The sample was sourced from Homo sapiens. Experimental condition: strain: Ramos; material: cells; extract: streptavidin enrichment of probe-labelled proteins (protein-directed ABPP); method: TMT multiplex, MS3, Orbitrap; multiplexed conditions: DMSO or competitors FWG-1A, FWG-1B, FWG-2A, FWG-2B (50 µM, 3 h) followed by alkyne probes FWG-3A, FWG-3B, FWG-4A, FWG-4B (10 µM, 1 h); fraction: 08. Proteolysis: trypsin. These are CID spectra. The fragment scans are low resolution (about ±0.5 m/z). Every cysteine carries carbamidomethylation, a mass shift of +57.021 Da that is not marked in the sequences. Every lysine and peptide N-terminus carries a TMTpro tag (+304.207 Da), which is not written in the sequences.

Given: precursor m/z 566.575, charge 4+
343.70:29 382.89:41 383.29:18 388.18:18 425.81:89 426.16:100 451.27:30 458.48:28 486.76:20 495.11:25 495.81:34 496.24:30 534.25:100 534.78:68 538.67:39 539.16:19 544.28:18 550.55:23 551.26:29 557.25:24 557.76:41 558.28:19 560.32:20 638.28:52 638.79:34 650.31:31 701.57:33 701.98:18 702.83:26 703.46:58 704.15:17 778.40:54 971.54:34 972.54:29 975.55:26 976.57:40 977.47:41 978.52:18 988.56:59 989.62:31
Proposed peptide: GQSHKEPIQVQTFR
Est. probability: 0.99
Modifications: only the fixed ones | Molecular formula: C88[13C]14H165N25[15N]4O28 | Calculated mass: 2262.2730 Da | Matched intensity: 27% | Bond coverage: 6 of 13 | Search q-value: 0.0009 | Precursor neutral mass: 2262.271 Da | Order not fixed by the main ion series: G1-E6, Q11-T12, F13-R14
Annotation: 551.26: y4, 650.31: y5, 778.40: y6, 988.56: y8, 495.11: y8^2, 638.28: b6^2, 458.48: b7^3, 496.24: b8^3, 971.54: b12^2, 560.32: b3-NH3, 989.62: y8 iso1